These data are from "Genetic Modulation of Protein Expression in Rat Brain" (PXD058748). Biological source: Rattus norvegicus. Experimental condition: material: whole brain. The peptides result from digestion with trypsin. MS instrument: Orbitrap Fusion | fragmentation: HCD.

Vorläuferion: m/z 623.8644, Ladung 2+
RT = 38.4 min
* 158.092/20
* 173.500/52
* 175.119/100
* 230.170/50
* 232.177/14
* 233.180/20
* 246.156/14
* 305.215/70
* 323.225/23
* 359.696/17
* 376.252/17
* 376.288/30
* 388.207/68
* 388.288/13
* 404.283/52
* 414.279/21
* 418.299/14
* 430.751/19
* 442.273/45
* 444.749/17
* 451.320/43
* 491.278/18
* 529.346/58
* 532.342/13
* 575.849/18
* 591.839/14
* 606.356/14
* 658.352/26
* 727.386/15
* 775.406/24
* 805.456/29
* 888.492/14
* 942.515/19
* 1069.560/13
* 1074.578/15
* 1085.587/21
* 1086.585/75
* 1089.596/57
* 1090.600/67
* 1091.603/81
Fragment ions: 158.092 [y1-NH3] | 175.119 [y1] | 246.156 [y2] | 305.215 [tag ion] | 388.207 [b4 2+] | 414.279 [a1] | 442.273 [b1] | 444.749 [b5 2+] | 529.346 [y5] | 775.406 [b4] | 805.456 [y7] | 888.492 [b5]
Best hit: [TMTpro]-HFEGLIAR (99%)
Modified residues: a TMTpro tag on the N-terminus; Chemical formula: C51[13C]7H92N14[15N]2O14; Share of listed intensity explained: 37%; Cleavages seen: 6 of 7; Taxon: Rattus norvegicus; Precursor neutral mass: 1245.714 Da; Order taken from the database: F2-E3